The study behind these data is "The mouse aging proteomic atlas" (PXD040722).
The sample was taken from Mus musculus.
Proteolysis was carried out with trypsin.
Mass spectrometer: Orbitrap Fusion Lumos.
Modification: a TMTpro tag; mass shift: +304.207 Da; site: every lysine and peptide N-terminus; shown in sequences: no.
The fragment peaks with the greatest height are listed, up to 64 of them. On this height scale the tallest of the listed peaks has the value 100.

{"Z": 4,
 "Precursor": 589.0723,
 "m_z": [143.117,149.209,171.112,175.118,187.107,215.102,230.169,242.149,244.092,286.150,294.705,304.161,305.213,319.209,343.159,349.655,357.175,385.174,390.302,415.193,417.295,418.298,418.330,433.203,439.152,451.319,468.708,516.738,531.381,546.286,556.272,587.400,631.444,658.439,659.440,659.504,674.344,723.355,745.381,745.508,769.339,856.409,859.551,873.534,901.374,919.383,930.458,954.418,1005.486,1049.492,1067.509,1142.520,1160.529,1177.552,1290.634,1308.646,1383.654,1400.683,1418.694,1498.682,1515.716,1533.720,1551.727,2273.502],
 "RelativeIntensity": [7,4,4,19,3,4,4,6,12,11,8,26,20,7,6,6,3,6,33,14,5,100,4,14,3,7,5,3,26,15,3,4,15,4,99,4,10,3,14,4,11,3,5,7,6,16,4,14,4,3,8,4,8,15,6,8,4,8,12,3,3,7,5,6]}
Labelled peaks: none
Top candidate: unknown
Neutral mass: 2352.260 Da